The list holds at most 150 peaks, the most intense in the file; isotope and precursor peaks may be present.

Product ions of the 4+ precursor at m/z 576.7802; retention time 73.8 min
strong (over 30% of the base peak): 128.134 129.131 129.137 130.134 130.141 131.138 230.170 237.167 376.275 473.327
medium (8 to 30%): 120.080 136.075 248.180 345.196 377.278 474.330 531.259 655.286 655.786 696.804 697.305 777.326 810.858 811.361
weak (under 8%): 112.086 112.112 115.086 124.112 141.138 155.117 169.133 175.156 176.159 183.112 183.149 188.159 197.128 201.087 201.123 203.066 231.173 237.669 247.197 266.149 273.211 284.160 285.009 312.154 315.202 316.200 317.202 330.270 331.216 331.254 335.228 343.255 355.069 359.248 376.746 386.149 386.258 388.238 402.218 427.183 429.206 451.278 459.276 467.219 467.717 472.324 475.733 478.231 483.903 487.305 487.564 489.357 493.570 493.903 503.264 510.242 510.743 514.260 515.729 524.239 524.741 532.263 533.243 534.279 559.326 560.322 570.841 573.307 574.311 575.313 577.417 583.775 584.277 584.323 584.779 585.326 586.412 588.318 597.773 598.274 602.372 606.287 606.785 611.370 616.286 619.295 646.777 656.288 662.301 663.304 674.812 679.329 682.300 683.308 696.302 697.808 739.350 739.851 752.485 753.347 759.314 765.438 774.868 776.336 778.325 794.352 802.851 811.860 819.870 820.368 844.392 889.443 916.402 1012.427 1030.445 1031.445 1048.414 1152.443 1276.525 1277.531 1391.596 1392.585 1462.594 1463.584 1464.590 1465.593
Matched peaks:
imm. R-NH3	112.086
imm. F	120.080
reporter ion	128.134
reporter ion	129.131
reporter ion	129.137
reporter ion	130.134
reporter ion	130.141
reporter ion	131.138
cleaved tag	230.170
cleaved tag isotope	231.173
y2^2	237.167
y2^2 isotope	237.669
b1	345.196
y1-NH3	359.248
y1	376.275
y1 isotope	377.278
b2	402.218
b6^2	467.219
b6^2 isotope	467.717
y2	473.327
y2 isotope	474.330
a3	503.264
b7-NH3^2	515.729
b7^2	524.239
b7^2 isotope	524.741
b3	531.259
b3 isotope	532.263
int. DRNF	533.243
y3	586.412
b8^2	597.773
b8^2 isotope	598.274
b9-NH3^2	646.777
b9^2	655.286
b9^2 isotope	655.786
b9^2 2nd isotope	656.288
b4	662.301
b4 isotope	663.304
b10-H3PO4^2	696.804
b10-H3PO4^2 isotope	697.305
b10-H3PO4^2 2nd isotope	697.808
b11-H3PO4^2	753.347
b5-H2O	759.314
b5	777.326
b5 isotope	778.325
b12-H3PO4^2	810.858
b12-H3PO4^2 isotope	811.361
b12-H3PO4^2 2nd isotope	811.860
b7-NH3	1030.445
b7-NH3 isotope	1031.445
Candidates:
1) [TMT6plex]-DGEMDRNFDT[Phospho]LDLPK[TMT6plex] - 0.99
Modified residues: a TMT 6/10/11-plex tag on the N-terminus, phosphorylation on T10 and a TMT 6/10/11-plex tag on K15
Precursor mass error: +0.3 ppm
Bonds covered: 12 of 14
From protein: Splicing regulator ARVCF (ARVCF, O00192)
Taxon: Homo sapiens
Measured neutral mass: 2303.092 Da
Residues the ladder does not order: T10-D12

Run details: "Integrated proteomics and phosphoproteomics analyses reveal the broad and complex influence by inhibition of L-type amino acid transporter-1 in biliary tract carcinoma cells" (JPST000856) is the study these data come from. organism=Homo sapiens. The sample: strain: KKU-213; material: biliary tract cancer cells; extract: IMAC phosphopeptide enrichment. The proteins underwent trypsin digestion. Analysis was carried out on Q Exactive.